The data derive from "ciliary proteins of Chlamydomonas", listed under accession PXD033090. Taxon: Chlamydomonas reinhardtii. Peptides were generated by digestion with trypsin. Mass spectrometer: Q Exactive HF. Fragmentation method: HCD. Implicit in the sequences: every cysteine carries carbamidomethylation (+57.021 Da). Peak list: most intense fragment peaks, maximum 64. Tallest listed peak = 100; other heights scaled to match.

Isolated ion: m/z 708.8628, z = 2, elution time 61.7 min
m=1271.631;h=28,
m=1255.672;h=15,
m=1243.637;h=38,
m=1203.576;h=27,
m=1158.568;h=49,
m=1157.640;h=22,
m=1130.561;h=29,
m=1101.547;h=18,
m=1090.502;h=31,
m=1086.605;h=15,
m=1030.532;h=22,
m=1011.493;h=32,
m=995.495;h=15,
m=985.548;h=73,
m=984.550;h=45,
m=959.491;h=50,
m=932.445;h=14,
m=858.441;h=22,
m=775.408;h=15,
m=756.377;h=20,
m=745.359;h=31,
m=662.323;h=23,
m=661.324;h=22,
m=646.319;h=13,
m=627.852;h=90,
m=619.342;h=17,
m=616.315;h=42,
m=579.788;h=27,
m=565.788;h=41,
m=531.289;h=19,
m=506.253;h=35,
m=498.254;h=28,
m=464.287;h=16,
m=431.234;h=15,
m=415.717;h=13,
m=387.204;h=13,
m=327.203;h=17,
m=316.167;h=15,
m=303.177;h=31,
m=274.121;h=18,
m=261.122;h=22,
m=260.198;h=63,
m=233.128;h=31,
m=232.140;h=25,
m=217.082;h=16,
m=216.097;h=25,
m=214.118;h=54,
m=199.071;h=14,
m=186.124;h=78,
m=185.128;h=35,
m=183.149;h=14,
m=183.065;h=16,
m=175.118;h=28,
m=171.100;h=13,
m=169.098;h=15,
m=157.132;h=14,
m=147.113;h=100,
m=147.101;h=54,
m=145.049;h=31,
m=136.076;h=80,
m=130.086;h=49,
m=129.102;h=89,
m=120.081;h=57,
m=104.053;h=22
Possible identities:
* LAMAATLEGQGAAGR, 90%
Elemental formula: C58H101N19O20S; Precursor mass error: -5.7 ppm; Protein match: Flagella associated protein 234 (FAP234, U3U3P6); Residues: 595-609
Assignments:
y1: 175.118
y2: 232.140
y3: 303.177
y5: 431.234
y7: 616.315
y8: 745.359
y10: 959.491
y11: 1030.532
y12: 1101.547
b2: 185.128
b3: 316.167
b4: 387.204
b9: 858.441
a2: 157.132
immonium M: 104.053
Probably co-isolated: YPAGRPNPTGFLK/2 at m/z 709.39, with y1 147.113, y2 260.198, b2 261.122, y4 464.287, b7 756.377, b10 1011.493, y10 1086.605, y11 1157.640, b11 1158.568